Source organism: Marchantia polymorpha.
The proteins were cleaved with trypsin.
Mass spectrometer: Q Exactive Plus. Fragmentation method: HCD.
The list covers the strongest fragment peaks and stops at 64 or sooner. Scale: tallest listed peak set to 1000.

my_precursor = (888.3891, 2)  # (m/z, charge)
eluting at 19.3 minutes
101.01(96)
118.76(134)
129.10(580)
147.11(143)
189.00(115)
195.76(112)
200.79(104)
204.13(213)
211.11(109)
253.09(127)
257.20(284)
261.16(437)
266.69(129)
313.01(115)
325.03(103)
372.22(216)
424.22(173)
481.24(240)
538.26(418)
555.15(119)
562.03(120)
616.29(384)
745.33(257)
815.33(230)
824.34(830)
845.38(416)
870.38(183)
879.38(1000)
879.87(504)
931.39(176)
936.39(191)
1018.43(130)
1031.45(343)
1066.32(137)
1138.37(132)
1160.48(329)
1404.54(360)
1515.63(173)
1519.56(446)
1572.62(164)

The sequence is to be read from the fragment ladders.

Charge 2+ and m/z 888.3891 put the neutral mass of the precursor at 1774.764 Da.

y ladder, read from the C-terminal end, beginning with water plus a proton (19.018):
y1 147.11: +128.09 = K
y2 204.13: +57.02 = G
y3 261.16: +57.03 = G
y4 424.22: +163.06 = Y
y5 481.24: +57.02 = G
y6 538.26: +57.02 = G
y 845.38: +307.12 = a gap, left open
y 1031.45: +186.07 = a gap that may be W, or A + D, or E + G (this step gives no order)
y 1160.48: +129.03 = E
y 1404.54: +244.06 = a gap that may be D + E (this step gives no order)
y 1519.56: +115.02 = D
Gap between the last y ion and the whole peptide (MH+): 256.21 = a gap, left open

b ions: N-terminus first, starting mass one proton (1.007):
b2 257.20: +256.19 = possibly K + K
b3 372.22: +115.02 = D
b5 616.29: +244.07 = a gap that may be D + E, or M(+15.99) + P (this step gives no order)
b6 745.33: +129.04 = E
b 931.39: +186.06 = a gap that may be W, or A + D, or E + G (this step gives no order)
b 1018.43: +87.04 = S
b 1515.63: +497.20 = a gap, left open
From the final b ion to the whole peptide (MH+ minus water): 242.13 = a gap that may be E + L/I, or K + N (this step gives no order)

Joining the ladders at b 1018.43 and y 538.26: 220.09 = a gap that may be G + Y (this step gives no order)

Sequence with mass gaps: [256.19]D[244.07]E[186.06]S[220.09]GGYGGK.

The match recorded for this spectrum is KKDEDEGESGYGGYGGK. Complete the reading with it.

KK weighs 256.190, for the gap of 256.19.
ED weighs 244.070, for the gap of 244.07.
GE weighs 186.064, for the gap of 186.06.
GY weighs 220.085, for the gap of 220.09.
The whole peptide comes to 1774.765 Da, against 1774.764 measured.

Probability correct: 0.99
Peaks accounted for:
p-H2O^2 879.38
y16^2 824.34
y1-H2O 129.10
p-NH3^2 879.87
y15 1519.56
y3 261.16
y6 538.26
y9 845.38
b5 616.29
y14 1404.54
y11 1031.45
y12 1160.48
b2 257.20
b6 745.33
y5 481.24
b16^2 815.33
b3 372.22
y2 204.13
b8 931.39
y4 424.22
b14 1515.63
b15 1572.62
y1 147.11
b9 1018.43